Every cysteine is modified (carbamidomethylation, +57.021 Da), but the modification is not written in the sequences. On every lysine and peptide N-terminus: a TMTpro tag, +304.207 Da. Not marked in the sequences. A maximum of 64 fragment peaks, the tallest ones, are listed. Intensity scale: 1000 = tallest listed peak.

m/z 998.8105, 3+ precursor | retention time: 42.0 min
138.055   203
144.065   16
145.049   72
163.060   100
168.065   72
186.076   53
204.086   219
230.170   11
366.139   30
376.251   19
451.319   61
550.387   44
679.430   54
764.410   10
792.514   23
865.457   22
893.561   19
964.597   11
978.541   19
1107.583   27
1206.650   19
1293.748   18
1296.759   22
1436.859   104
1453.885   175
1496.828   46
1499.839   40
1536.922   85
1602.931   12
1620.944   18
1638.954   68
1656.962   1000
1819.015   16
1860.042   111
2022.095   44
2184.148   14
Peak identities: {"y1": 451.319, "y2": 550.387, "y3": 679.430, "y4": 792.514, "y5": 893.561, "y6": 964.597, "b1": 376.251, "HexNAc fragment oxonium": 138.055, "HexNAc fragment oxonium": 144.065, "HexNAc-2H2O oxonium": 168.065, "HexNAc-H2O oxonium": 186.076, "HexNAc oxonium": 204.086, "HexHexNAc oxonium": 366.139, "Y0": 1453.885, "Y1": 1656.962, "Y2": 1860.042, "Y3": 2022.095, "Y4": 2184.148}
Suggested sequence: AN(HexNAc2Hex7)ATIEVK
Confidence: high, 90%
Mods: an N-glycan of composition HexNAc2Hex7 on N2
Molecular formula: C110[13C]14H210N14[15N]4O64
Calculated mass: 2993.4082 Da
Error: +0.5 ppm
Matched intensity: 75%
Bond coverage: 7 of 7
Organism: Rattus norvegicus
Precursor neutral mass: 2993.410 Da
Residues whose order the peaks leave open: none

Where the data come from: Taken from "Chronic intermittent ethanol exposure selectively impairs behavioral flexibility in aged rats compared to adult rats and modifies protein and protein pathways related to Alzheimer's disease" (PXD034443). Sample from Rattus norvegicus. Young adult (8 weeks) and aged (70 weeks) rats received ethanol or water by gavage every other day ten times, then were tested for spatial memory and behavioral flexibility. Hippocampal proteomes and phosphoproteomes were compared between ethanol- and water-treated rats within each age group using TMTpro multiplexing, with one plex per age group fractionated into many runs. The sample: material: hippocampus; time: aged (70 weeks old at start); tmt mix: ethanol gavage and water gavage rats; fraction: 23. Protease for the digest: trypsin. Acquired on Q Exactive HF.